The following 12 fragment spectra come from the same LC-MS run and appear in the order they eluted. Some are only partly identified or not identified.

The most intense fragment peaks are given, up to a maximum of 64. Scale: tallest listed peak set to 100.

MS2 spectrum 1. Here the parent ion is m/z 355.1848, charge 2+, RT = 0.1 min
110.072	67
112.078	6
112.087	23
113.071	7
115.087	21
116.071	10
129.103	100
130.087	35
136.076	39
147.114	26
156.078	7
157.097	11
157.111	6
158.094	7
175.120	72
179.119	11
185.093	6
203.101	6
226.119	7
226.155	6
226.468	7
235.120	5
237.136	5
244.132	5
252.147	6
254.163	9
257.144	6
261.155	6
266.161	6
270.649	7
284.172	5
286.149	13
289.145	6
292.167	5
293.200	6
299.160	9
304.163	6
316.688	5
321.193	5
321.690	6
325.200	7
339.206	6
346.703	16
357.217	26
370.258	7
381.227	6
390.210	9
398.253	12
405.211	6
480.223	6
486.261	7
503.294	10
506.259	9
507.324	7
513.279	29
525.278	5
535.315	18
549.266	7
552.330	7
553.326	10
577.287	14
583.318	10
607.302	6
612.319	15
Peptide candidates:
1. PSSGPHK (likely, 70%)
Peak annotations:
110.07  H immonium
129.10  y1-H2O
130.09  y1-NH3
147.11  y1
157.10  a2
185.09  b2
244.13  a3
266.16  y2-H2O
284.17  y2
381.23  y3
525.28  y5
612.32  y6

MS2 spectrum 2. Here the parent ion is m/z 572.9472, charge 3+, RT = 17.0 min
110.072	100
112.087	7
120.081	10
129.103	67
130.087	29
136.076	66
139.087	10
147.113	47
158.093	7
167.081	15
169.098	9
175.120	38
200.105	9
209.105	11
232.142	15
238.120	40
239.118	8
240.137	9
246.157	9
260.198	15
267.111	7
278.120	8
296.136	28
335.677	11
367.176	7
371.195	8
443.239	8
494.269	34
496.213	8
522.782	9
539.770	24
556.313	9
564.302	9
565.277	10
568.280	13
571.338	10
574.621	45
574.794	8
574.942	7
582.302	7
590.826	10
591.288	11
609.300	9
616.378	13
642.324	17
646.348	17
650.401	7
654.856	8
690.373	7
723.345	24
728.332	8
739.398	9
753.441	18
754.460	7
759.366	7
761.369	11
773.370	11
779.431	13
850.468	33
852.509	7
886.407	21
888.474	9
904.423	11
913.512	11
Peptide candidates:
1. HVPHAQAAPTDTWER picked at isotope +1 (likely, 65%)
Peak annotations:
110.07  H immonium
112.09  R-NH3 immonium
158.09  y1-NH3
175.12  y1
335.68  b6²⁺
371.20  b7²⁺
591.29  y4
886.41  y7-H2O
904.42  y7

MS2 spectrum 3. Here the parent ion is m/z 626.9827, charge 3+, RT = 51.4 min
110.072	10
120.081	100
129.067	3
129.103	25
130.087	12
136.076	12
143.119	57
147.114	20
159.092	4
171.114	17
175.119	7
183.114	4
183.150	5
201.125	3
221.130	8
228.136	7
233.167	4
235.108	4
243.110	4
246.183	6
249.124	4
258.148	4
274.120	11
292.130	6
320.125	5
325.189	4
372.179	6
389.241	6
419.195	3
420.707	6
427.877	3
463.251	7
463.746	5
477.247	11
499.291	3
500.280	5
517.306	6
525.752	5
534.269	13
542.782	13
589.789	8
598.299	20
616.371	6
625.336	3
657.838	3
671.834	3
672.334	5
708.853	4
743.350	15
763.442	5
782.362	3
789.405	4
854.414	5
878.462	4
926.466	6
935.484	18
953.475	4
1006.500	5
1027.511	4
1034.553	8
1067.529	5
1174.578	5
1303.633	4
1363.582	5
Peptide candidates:
1. AVGSFLEFTHDEAEVVK picked at isotope +1 (confident, 99%)
Peak annotations:
110.07  H immonium
120.08  F immonium
129.10  y1-H2O
130.09  y1-NH3
143.12  a2
147.11  y1
171.11  b2
221.13  int FT-CO
228.14  b3
235.11  int SF
246.18  y2
249.12  int FT
274.12  int GSF-H2O
292.13  int GSF
708.85  y12²⁺
789.41  y7
854.41  y15²⁺
926.47  y8
1027.51  y9
1174.58  y10
1303.63  y11

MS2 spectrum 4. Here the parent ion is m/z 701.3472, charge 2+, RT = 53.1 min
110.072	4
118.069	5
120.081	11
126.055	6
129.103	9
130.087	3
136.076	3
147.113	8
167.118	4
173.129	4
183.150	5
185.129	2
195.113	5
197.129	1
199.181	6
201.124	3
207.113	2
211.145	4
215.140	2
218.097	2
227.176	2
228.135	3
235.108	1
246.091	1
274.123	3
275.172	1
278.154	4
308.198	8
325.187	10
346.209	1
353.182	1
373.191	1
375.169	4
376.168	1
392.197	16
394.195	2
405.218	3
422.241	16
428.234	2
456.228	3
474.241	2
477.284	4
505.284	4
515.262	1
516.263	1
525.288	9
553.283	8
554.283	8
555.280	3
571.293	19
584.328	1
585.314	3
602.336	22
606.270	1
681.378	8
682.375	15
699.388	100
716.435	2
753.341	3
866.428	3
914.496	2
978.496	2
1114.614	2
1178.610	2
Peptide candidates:
1. FSTSLLFDDTQK (probable, 85%)
Peak annotations:
120.08  F immonium
129.10  y1-H2O
130.09  y1-NH3
147.11  y1
207.11  a2
235.11  b2
275.17  y2
606.27  y5
753.34  y6
866.43  y7

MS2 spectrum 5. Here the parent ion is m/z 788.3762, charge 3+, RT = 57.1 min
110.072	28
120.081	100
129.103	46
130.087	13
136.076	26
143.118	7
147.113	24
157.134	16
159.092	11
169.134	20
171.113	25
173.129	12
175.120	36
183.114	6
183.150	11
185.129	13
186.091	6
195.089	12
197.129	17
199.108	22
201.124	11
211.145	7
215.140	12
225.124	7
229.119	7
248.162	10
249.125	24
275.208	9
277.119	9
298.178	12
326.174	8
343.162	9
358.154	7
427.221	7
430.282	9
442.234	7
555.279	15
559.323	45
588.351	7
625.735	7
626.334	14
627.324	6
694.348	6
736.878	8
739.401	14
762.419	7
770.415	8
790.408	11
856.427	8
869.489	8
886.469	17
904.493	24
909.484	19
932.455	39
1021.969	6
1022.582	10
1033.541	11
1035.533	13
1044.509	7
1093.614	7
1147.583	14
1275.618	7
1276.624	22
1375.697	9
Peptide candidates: no peptide assigned

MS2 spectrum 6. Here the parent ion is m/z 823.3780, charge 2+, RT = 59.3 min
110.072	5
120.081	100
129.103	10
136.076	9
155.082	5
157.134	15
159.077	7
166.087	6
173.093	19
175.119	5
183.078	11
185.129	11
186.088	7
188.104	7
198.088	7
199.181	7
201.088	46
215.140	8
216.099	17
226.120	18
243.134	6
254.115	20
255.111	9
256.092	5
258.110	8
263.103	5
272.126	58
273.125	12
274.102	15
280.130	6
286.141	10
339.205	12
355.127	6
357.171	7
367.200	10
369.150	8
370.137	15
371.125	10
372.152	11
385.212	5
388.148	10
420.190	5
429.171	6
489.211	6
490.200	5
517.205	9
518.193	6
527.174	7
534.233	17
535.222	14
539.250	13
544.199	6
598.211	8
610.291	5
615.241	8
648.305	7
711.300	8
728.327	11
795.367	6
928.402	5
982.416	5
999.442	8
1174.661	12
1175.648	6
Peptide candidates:
1. EAALGDANADAINT[-18.0106]GNF (probable, 85%)
Peak annotations:
120.08  F immonium
157.13  int AL-CO
166.09  y1
173.09  a2
183.08  b2-H2O
185.13  int AL
186.09  int AN
198.09  int NT[-18.0106]
201.09  b2
254.12  b3-H2O
255.11  int NT[-18.0106]G
258.11  int ADA
263.10  y2-NH3
272.13  b3
280.13  y2
286.14  int LGD
367.20  b4-H2O
372.15  int DANA
385.21  b4
420.19  y4
517.21  y5-NH3
534.23  y5
539.25  b6-H2O
610.29  b7-H2O
795.37  b9-H2O
928.40  b10
982.42  b11-NH3
999.44  b11

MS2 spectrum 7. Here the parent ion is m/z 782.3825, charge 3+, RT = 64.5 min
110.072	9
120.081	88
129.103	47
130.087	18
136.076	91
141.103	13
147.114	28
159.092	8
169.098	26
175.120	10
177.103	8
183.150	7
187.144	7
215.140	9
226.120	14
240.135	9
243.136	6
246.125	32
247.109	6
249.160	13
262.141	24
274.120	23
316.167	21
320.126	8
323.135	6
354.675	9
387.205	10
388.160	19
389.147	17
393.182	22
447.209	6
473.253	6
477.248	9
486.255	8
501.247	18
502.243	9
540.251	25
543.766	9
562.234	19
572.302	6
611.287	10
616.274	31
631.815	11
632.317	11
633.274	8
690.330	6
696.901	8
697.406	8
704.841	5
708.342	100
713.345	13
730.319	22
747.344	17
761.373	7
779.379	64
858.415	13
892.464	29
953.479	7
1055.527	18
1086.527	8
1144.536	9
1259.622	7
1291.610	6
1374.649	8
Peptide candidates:
1. QYNLD[-18.0106]NKLDGFYIAPAFMDK (likely, 80%)
Peak annotations:
120.08  F immonium
129.10  y1-H2O
130.09  y1-NH3
136.08  Y immonium
141.10  int AP-CO
147.11  y1
169.10  int AP
240.14  int APA
262.14  y2
274.12  b2-H2O
316.17  int PAF
320.13  int DGF
354.68  y6²⁺
387.21  int APAF
388.16  b3-H2O
389.15  b3-NH3
393.18  y3
447.21  int PAFM
477.25  b8-H2O²⁺
486.26  b8²⁺
501.25  b4-H2O
540.25  y4
543.77  b9²⁺
562.23  int PAFMD
611.29  y5
616.27  b5
690.33  y6-H2O
708.34  y6
730.32  b6
761.37  y7-H2O
779.38  y7
858.42  b7
892.46  y8
1055.53  y9
1086.53  b9
1259.62  y11
1374.65  y12

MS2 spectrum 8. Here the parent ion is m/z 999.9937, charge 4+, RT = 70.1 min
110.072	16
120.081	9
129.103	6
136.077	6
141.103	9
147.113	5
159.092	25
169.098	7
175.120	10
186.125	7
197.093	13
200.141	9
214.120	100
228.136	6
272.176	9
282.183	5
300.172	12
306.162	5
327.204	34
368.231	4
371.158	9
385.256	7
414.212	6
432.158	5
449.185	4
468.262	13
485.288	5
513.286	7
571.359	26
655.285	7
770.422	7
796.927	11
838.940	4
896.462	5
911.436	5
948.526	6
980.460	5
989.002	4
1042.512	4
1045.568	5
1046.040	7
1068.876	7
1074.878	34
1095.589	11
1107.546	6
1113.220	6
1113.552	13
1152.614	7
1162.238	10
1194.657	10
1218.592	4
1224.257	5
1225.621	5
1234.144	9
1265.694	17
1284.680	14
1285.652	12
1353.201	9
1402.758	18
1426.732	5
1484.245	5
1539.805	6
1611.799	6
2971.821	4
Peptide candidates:
1. VNLWFDPSADFHTYTILWNHHHAVFYVDAVP[+15.9949]IR (unlikely, 30%)
Peak annotations:
110.07  H immonium
120.08  F immonium
136.08  Y immonium
159.09  W immonium
175.12  y1
186.13  a2
197.09  b2-NH3
200.14  int NL-CO
214.12  b2
228.14  int NL
272.18  int LW-CO
300.17  int LW
327.20  b3
371.16  int DPSA
449.19  int WFD
468.26  y12³⁺
485.29  a4
513.29  b4
571.36  y5
655.29  int PSADFH
838.94  y14²⁺
911.44  b22³⁺
948.53  y8
989.00  y16²⁺
1042.51  y26³⁺
1074.88  y27³⁺
1095.59  y9
1113.22  y28³⁺
1113.55  y28³⁺ 13C
1152.61  y19²⁺
1162.24  y29³⁺
1194.66  y10
1224.26  y30³⁺
1225.62  y20-NH3²⁺
1234.14  y20²⁺
1265.69  y11
1284.68  y21²⁺
1353.20  y22²⁺
1402.76  y12
1426.73  y23²⁺
1484.25  y24²⁺
1539.81  y13
1611.80  y27²⁺

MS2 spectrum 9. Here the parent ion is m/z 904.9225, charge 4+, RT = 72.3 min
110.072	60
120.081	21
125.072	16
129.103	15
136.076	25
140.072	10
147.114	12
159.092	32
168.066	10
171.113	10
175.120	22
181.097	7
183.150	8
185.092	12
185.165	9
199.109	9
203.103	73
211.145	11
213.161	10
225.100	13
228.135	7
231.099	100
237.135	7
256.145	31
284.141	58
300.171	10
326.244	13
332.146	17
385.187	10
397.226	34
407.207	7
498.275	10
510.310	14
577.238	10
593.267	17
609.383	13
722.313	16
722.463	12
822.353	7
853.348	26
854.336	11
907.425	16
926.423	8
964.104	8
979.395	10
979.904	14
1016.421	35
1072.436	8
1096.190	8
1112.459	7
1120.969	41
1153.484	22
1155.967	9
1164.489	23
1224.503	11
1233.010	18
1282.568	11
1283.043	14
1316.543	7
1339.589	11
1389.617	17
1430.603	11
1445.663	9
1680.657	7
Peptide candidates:
1. TETPWLIVLVHSPWYNSYNYHYMEGETMR (confident, 99%)
Peak annotations:
110.07  H immonium
136.08  Y immonium
159.09  W immonium
171.11  int TP-CO
175.12  y1
181.10  int TP-H2O
185.09  int SP
185.17  int IV-CO
199.11  int TP
203.10  a2
213.16  int IV
225.10  int HS
231.10  b2
237.14  int VH
256.15  int PW-CO
284.14  int PW
300.17  int WL
326.24  int LIV
332.15  b3
385.19  int TPW
397.23  int PWL
407.21  y3
498.28  int TPWL
510.31  int PWLI
577.24  y9²⁺
593.27  y5
722.31  y6
722.46  int PWLIVL
822.35  y19³⁺
853.35  y7
979.40  y15²⁺
979.90  y15²⁺ 13C
1016.42  y8
1072.44  y16²⁺
1112.46  y17-NH3²⁺
1120.97  y17²⁺
1153.48  y9
1155.97  y18-NH3²⁺
1164.49  y18²⁺
1224.50  y19-NH3²⁺
1233.01  y19²⁺
1316.54  y10
1430.60  y11
1680.66  y13

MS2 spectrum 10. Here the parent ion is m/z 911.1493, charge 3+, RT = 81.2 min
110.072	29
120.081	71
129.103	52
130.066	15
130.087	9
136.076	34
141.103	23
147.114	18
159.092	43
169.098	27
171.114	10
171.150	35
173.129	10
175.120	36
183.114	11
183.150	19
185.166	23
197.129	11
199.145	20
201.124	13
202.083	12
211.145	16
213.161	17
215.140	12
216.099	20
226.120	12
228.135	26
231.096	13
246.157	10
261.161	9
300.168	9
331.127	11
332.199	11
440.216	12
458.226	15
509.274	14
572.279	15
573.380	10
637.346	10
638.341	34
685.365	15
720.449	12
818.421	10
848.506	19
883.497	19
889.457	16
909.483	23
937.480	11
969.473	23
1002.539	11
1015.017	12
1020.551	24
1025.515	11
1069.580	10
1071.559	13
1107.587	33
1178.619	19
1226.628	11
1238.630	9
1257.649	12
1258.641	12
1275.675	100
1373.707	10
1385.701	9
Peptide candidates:
1. VVSQDLQLWLSNAPASGDQFTLLAR picked at isotope +2 (confident, 98%)
Peak annotations:
120.08  F immonium
141.10  int AP-CO
159.09  W immonium
169.10  int AP
171.15  a2
173.13  int LS-CO
175.12  y1
183.11  int LS-H2O
197.13  int TL-H2O
199.15  b2
201.12  int LS
202.08  int SN
215.14  int TL
216.10  int SQ
246.16  y2
331.13  int SQD
573.38  y5
638.34  y12²⁺
720.45  y6
848.51  y7
883.50  b8
1002.54  y9-H2O
1020.55  y9
1069.58  b9
1107.59  y10
1178.62  y11
1258.64  y12-NH3
1275.68  y12

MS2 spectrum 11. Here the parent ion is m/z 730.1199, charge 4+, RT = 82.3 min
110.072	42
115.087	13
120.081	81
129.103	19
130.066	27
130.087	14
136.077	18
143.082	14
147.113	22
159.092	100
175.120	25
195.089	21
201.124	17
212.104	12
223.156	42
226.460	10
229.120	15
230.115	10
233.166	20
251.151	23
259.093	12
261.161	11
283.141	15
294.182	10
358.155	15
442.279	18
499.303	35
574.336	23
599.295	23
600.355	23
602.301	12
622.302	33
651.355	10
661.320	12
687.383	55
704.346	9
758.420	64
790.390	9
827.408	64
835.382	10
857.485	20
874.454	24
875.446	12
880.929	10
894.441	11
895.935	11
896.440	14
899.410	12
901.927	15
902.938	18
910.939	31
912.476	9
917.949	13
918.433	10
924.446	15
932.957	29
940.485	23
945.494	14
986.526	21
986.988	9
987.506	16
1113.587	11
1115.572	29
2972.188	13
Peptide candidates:
1. HISNFLDLLPSTSLVEPAAWNAQLSR plus a potassium ion in place of a proton (+37.956 Da), site not determined (possible, 40%)
Peak annotations:
110.07  H immonium
115.09  int AA-CO
120.08  F immonium
143.08  int AA
159.09  W immonium
175.12  y1
201.12  int IS
223.16  a2
229.12  int LD
233.17  int FL-CO
251.15  b2
261.16  int FL
574.34  y5
599.30  b5
790.39  y14²⁺
827.41  b7
874.45  y7
894.44  b16-NH3²⁺
902.94  b16²⁺
924.45  y17-NH3²⁺
932.96  y17²⁺
940.49  b8
945.49  y8
986.99  b18²⁺
1113.59  y10
1115.57  b20²⁺

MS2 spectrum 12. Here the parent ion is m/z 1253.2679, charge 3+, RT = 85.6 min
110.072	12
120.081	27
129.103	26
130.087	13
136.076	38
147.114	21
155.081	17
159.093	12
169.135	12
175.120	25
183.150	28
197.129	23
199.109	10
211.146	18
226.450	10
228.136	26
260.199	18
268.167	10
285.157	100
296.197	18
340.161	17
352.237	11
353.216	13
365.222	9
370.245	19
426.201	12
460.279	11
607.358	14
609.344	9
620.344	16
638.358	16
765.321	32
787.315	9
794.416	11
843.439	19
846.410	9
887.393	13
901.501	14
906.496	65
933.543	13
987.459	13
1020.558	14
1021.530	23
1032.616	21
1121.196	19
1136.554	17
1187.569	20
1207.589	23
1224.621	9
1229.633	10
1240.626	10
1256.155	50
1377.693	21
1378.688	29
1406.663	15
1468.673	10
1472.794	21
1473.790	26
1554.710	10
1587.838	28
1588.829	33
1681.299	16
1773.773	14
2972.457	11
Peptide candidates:
1. INGLPGVGDGNNLYPGGQYFDPLGLADDPTTFAELK and a sodium ion in place of a proton (+21.982 Da), position not fixed by the fragments (possible, 40%)
Peak annotations:
120.08  F immonium
129.10  y1-H2O
130.09  y1-NH3
136.08  Y immonium
147.11  y1
228.14  b2
260.20  y2
268.17  int GLP
285.16  b3
340.16  int PGGQ
460.28  y4
794.42  y15²⁺
906.50  y8
1021.53  y9
1136.55  y10
1207.59  y11
1377.69  y13
1378.69  a14
1406.66  b14
1587.84  y15
1588.83  y15 13C

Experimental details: The digesting enzyme was trypsin. The data were collected using HCD fragmentation.